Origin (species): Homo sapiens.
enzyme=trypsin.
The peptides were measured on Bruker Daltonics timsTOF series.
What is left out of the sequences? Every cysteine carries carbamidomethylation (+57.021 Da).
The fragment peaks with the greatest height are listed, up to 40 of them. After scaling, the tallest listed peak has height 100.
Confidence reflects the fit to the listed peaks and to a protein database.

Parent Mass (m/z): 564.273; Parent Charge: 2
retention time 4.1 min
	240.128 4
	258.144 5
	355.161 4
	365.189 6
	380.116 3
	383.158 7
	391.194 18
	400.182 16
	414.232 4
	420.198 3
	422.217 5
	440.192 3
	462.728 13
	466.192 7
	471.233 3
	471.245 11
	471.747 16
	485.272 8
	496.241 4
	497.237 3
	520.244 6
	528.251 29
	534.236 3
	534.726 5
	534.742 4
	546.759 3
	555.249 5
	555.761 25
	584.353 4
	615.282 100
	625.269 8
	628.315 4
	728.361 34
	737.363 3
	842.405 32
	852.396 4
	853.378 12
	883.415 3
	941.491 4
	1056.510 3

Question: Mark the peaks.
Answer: 391.194 y3; 528.251 y4; 615.282 y5; 728.361 y6; 842.405 y7; 941.491 y8; 471.245 y8++; 1056.510 y9; 400.182 b4; 737.363 b7; 462.728 y8-NH3++; 520.244 y9-NH3++; 383.158 b4-NH3; 496.241 b5-NH3; 258.144 a3; 555.761 prec-NH3++; 414.232 internal-VNLS

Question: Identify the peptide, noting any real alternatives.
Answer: ADVNLSHSER [99%]

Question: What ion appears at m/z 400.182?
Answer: Assignment for m/z 400.182: b4, i.e. the first 4 residues (ADVN), charge 1+.

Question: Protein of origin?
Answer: Pericentrin (PCNT, O95613), residues 1146 to 1155.

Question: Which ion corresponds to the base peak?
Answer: That's y5 at m/z 615.282, in other words the last 5 residues (SHSER), charge 1+.